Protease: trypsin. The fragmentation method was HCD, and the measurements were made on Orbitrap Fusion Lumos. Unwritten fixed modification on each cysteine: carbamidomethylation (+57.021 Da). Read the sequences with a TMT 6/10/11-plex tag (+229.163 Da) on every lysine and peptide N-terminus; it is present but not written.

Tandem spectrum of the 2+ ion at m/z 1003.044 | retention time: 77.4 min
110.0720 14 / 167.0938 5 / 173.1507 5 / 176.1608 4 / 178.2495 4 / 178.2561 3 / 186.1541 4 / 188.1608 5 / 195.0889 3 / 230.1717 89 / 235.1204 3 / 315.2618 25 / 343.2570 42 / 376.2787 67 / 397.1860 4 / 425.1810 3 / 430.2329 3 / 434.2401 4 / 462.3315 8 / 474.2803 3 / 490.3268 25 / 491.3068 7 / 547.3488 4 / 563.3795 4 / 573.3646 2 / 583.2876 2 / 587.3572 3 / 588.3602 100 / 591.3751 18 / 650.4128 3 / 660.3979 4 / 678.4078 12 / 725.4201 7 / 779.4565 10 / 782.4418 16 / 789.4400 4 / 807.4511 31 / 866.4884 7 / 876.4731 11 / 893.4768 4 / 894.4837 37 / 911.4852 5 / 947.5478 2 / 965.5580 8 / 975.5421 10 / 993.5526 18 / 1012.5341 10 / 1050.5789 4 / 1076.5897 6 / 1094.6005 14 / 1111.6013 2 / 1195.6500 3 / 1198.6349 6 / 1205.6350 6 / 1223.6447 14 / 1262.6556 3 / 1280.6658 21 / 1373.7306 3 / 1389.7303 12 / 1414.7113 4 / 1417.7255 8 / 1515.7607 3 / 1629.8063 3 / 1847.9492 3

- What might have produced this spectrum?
  1) LFTSESVTEGHPDK (0.99)

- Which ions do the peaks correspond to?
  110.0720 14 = imm(H) / 167.0938 5 = internal GH-CO / 173.1507 5 = ? / 176.1608 4 = ? / 178.2495 4 = ? / 178.2561 3 = ? / 186.1541 4 = ? / 188.1608 5 = ? / 195.0889 3 = internal GH / 230.1717 89 = whole tag / 235.1204 3 = internal HP / 315.2618 25 = a1 / 343.2570 42 = b1 / 376.2787 67 = y1 / 397.1860 4 = ? / 425.1810 3 = internal TEGH / 430.2329 3 = ? / 434.2401 4 = ? / 462.3315 8 = a2 / 474.2803 3 = y2-NH3 / 490.3268 25 = b2 / 491.3068 7 = y2 / 547.3488 4 = ? / 563.3795 4 = a3 / 573.3646 2 = b3-H2O / 583.2876 2 = ? / 587.3572 3 = ? / 588.3602 100 = y3 / 591.3751 18 = b3 / 650.4128 3 = a4 / 660.3979 4 = b4-H2O / 678.4078 12 = b4 / 725.4201 7 = y4 / 779.4565 10 = a5 / 782.4418 16 = y5 / 789.4400 4 = b5-H2O / 807.4511 31 = b5 / 866.4884 7 = a6 / 876.4731 11 = b6-H2O / 893.4768 4 = y6-H2O / 894.4837 37 = b6 / 911.4852 5 = y6 / 947.5478 2 = ? / 965.5580 8 = a7 / 975.5421 10 = b7-H2O / 993.5526 18 = b7 / 1012.5341 10 = y7 / 1050.5789 4 = ? / 1076.5897 6 = b8-H2O / 1094.6005 14 = b8 / 1111.6013 2 = y8 / 1195.6500 3 = a9 / 1198.6349 6 = y9 / 1205.6350 6 = b9-H2O / 1223.6447 14 = b9 / 1262.6556 3 = b10-H2O / 1280.6658 21 = b10 / 1373.7306 3 = ? / 1389.7303 12 = a11 / 1414.7113 4 = y11 / 1417.7255 8 = b11 / 1515.7607 3 = y12 / 1629.8063 3 = b13 / 1847.9492 3 = ?

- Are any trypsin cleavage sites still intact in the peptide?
  None present.

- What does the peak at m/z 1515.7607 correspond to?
  The identity of the m/z 1515.7607 peak is y12: the last 12 residues (TSESVTEGHPDK), charge 1+.

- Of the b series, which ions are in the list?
  b1, b2, b3, b4, b5, b6, b7, b8, b9, b10, b11 and b13.